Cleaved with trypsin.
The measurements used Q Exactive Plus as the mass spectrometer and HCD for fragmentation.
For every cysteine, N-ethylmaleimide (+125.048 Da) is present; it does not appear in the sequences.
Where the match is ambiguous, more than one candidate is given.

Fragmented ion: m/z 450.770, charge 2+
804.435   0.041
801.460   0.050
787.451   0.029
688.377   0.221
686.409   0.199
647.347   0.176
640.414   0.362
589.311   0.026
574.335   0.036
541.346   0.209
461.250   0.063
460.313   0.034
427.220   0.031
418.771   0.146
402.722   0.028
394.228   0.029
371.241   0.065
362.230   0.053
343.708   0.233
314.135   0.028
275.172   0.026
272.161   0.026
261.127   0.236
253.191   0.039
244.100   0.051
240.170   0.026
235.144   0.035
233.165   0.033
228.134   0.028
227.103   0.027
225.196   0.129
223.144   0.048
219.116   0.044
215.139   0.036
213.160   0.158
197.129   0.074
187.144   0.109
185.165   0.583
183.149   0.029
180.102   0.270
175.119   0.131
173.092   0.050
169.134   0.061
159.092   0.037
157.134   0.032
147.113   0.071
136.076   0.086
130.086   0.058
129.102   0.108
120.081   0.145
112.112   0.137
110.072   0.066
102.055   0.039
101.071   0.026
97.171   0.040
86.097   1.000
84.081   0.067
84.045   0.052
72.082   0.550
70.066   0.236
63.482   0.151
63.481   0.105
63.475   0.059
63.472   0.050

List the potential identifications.
LM[Oxidation]VGLPVR
P(correct): 98%

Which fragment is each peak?
mz,ion
86.097,imm L/I
72.082,imm V
640.414,y6
70.066,imm P
261.127,b2
541.346,y5
418.771,p-CH4SO²⁺
175.119,y1
197.129,b2-CH4SO
371.241,y3
362.230,y7-CH4SO²⁺
787.451,y7
394.228,y7²⁺

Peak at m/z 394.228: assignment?
The ion y7²⁺ accounts for m/z 394.228: the last 7 residues (MVGLPVR), charge 2+.

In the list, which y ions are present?
y1, y3, y5, y6 and y7.

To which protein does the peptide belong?
DNA-directed RNA polymerase I subunit RPA1 (RpI1, P91875), residues 1622 to 1629.

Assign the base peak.
Peak at m/z 86.097, assigned imm L/I: the immonium ion of leucine or isoleucine.